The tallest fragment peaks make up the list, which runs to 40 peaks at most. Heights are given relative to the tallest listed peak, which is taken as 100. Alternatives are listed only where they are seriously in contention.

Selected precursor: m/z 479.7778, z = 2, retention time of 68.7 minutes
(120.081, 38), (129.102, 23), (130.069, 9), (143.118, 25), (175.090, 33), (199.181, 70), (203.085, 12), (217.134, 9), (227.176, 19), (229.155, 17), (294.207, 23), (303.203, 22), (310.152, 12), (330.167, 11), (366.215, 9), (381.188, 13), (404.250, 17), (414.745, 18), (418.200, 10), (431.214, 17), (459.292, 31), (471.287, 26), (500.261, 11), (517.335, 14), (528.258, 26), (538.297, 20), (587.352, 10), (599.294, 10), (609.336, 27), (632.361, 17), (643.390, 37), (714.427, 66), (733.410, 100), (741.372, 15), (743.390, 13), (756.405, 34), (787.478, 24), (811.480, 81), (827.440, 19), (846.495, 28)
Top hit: FPAGAQVRL (very strong)
Modified residues: none; Precursor mass error: +1.5 ppm; Intensity explained: 25%; Protein: Indian hedgehog protein (IHH, Q14623); Taxon: Homo sapiens; Measured neutral mass: 957.541 Da; Residues the ladder does not order: G4-R8
Explained peaks: {"120.081": "Imm-F", "217.134": "a2+", "643.390": "y6+", "714.427": "y7+", "811.480": "y8+", "827.440": "b8+"}
Probable co-eluting peptide: ILTDITKGV (2+), giving b2+ 227.176, y3+ 303.203, y4+ 404.250, y5+ 517.335, y6+ 632.361, y7+ 733.410, y8+ 846.495

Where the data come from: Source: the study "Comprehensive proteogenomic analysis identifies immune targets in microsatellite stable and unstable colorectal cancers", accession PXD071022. The sample derives from Homo sapiens. Sample conditions: material: primary tumor tissue (rectum); clinical group: rectum adenocarcinoma; extract: HLA class I peptides (W6/32 immunoprecipitation). These are peptides measured without any protease digest. These spectra were measured on Orbitrap Ascend.